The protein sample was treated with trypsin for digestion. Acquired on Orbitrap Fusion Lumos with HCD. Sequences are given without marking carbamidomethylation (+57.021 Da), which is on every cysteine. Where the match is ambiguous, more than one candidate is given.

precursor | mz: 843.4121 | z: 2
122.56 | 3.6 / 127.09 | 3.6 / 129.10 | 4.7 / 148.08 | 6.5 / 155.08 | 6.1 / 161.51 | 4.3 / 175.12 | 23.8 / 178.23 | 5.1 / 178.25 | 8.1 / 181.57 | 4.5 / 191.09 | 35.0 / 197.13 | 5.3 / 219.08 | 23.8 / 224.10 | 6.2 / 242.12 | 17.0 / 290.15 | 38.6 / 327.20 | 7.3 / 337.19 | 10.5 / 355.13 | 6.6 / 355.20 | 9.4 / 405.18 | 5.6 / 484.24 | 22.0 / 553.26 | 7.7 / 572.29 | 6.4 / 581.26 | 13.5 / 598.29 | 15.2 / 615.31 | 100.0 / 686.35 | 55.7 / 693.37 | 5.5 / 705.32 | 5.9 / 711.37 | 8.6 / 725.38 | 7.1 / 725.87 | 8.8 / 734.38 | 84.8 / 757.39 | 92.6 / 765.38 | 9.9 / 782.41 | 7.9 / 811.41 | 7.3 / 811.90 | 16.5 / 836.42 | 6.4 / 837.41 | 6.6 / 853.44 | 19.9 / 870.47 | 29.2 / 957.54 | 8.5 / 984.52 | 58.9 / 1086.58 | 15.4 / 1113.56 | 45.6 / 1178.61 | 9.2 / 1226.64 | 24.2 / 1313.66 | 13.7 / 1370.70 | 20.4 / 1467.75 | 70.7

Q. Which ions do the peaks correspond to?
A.
y1: 175.12
y2: 290.15
y3: 405.18
y5: 615.31
y6: 686.35
y7: 757.39
y8: 870.47
y9: 984.52
y10: 1113.56
y11: 1226.64
y13: 1370.70
y14: 1467.75
y14^2+: 734.38
b2: 219.08
y5-NH3: 598.29
y8-NH3: 853.44
y14-H2O^2+: 725.38
y14-NH3^2+: 725.87
b2-CH4SO: 155.08
a2: 191.09
parent-CH4SO^2+: 811.41
int PGS-H2O: 224.10
int PGS: 242.12
int PGSL: 355.20
int PGSLE: 484.24

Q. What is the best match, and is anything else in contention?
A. M[+15.9949]APGSLENLAAPIDDR - 0.99

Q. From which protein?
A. Non-specific lipid-transfer protein-like 2 (daf-22, G5EDP2), residues 117 to 132.

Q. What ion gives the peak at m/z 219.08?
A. m/z 219.08 is identified as b2, representing the first 2 residues (MA), charge 1+.